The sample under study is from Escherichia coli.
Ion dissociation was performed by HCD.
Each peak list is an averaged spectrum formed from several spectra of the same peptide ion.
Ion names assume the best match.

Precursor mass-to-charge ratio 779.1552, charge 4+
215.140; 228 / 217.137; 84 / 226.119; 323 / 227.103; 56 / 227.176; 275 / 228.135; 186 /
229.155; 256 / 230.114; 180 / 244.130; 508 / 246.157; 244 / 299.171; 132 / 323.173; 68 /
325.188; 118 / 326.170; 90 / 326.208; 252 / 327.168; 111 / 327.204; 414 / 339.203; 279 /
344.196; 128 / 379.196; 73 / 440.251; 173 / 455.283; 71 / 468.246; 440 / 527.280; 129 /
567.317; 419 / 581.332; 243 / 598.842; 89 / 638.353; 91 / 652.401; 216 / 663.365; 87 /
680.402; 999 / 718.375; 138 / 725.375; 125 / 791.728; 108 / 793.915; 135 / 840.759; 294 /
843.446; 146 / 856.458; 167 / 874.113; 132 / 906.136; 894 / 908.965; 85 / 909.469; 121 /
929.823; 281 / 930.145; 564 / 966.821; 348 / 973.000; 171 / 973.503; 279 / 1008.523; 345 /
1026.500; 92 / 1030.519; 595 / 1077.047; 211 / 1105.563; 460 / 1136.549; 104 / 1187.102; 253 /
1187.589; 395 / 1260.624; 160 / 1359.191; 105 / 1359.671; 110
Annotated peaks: 246.157 = y2, 299.171 = internal VQA, 327.204 = b3, 344.196 = internal PVF, 598.842 = y11++, 663.365 = y12++, 718.375 = y19+++, 791.728 = y21+++, 793.915 = y14++, 840.759 = y22+++, 843.446 = y15++, 856.458 = y8, 906.136 = y24+++, 908.965 = y16++, 909.469 = y16++ M+1, 929.823 = y25+++, 930.145 = y25+++ M+1, 973.000 = y17++, 973.503 = y17++ M+1, 1008.523 = y18++, 1077.047 = y19++, 1105.563 = y20++, 1187.102 = y21++, 1187.589 = y21++ M+1, 1260.624 = y22++
Peptide call: VVQAPVFYGHAQMVNFEALRPLAAEEAR
Confidence in the match: 0.99
Mods: none; Chemical formula: C141H217N39O39S; Calculated monoisotopic mass: 3112.5917 Da; Bonds covered: 15 of 27; From protein: USG-1 protein (usg, P08390); Residues: 235-262